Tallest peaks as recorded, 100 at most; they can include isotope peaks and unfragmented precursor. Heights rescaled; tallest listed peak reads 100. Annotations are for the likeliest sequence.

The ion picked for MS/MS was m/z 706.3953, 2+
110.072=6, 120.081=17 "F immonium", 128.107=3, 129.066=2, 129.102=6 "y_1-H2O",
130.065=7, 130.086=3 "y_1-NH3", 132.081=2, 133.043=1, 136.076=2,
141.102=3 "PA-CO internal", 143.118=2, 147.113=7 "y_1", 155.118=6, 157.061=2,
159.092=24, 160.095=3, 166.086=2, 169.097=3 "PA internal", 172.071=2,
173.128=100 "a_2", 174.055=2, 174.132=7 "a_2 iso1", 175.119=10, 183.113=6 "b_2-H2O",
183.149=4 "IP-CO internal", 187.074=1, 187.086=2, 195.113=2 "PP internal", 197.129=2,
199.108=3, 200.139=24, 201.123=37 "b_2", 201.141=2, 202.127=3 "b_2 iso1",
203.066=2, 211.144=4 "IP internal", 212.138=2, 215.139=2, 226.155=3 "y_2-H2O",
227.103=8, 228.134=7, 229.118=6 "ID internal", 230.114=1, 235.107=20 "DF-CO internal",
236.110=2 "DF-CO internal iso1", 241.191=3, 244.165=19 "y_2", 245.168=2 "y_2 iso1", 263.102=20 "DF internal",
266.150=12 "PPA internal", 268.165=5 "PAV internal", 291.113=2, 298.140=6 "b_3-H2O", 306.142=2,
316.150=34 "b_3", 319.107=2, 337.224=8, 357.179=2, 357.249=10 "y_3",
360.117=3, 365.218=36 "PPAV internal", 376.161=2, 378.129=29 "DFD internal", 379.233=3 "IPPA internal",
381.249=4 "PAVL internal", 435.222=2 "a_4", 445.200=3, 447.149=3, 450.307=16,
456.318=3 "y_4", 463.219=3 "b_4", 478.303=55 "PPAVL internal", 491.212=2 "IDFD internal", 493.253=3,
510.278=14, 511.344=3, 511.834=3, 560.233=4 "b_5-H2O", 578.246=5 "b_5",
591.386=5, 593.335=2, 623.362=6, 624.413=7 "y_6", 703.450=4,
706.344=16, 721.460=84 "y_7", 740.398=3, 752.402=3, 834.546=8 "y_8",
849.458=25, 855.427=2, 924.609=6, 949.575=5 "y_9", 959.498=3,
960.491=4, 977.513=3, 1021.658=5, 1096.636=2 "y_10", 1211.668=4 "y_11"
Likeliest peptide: SIDFDIPPAVLPK
Confidence: 99%
Modified residues: none | Theoretical neutral mass: 1410.7759 Da | Mass error: +0.1 ppm | Explained intensity: 67% | Cleavages seen: 10 of 12 | Observed mass: 1410.776 Da | Stretches of unproven order: S1-I2, P8-A9

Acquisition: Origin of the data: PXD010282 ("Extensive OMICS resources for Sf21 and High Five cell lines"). Species in the dataset: Spodoptera frugiperda and Trichoplusia ni. Conditions of this sample: strain: Sf21; material: cells; extract: tryptic peptides, high pH reversed-phase prefractionated; method: MaxQuant Andromeda peak list, HCD FTMS. The digest was prepared with trypsin. Where isotope peaks gave a fragment's charge, it was converted to its singly charged m/z.